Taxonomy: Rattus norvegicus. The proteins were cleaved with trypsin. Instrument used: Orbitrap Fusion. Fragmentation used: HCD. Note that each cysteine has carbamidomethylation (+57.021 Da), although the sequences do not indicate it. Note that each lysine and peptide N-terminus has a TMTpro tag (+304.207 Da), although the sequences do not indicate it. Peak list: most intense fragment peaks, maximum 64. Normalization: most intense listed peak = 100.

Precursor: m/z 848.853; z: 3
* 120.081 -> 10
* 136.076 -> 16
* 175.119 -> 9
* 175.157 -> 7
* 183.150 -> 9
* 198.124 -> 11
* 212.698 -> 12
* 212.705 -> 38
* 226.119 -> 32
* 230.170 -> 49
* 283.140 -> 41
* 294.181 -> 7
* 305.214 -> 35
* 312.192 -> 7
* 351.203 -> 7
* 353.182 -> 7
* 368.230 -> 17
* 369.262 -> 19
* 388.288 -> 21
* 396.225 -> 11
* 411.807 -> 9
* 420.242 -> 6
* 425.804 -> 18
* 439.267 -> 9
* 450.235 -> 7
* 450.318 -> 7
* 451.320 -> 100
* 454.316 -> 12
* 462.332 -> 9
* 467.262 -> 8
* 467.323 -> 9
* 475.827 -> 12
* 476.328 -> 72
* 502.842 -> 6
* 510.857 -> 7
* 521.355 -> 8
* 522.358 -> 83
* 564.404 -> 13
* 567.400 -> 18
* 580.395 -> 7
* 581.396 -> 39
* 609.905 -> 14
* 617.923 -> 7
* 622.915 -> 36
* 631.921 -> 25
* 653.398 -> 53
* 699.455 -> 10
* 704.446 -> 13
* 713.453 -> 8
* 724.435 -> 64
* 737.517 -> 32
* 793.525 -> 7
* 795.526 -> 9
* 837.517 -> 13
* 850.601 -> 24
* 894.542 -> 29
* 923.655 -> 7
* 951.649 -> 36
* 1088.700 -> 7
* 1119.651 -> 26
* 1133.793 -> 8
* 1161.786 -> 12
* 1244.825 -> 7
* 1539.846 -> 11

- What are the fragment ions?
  {"y(1) +K": 451.320, "y(2) +A": 522.358, "y(3) +M": 653.398, "y(4) +A": 724.435, "y(5) +L": 837.517, "y(6) +G": 894.542, "y(8) +PQ": 1119.651, "b(1) +K": 737.517, "b(1) 2+": 369.262, "b(2) +L": 850.601, "b(2) 2+": 425.804, "b(3) +T": 951.649, "b(3) 2+": 476.328, "b(5) +PI": 1161.786, "b(5) 2+": 581.396, "b(6) 2+ +T": 631.921, "b(7) 2+ +Y": 713.453, "b(3)-H2O 2+": 467.323, "b(6)-H2O": 1244.825, "b(6)-H2O 2+": 622.915, "b(7)-H2O 2+": 704.446, "a(3)": 923.655, "a(5)": 1133.793, "int. PQ-CO": 198.124, "int. PQ": 226.119, "int. PQG": 283.140, "int. LTP-H2O": 294.181, "int. LTP": 312.192, "int. PQGL": 396.225, "int. PQGLA": 467.262, "immonium Y": 136.076, "tag ion": 305.214}

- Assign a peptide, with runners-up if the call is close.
  KLTPITYPQGLAMAK [99%]

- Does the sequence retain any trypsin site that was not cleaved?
  The sequence shows 1: after K1.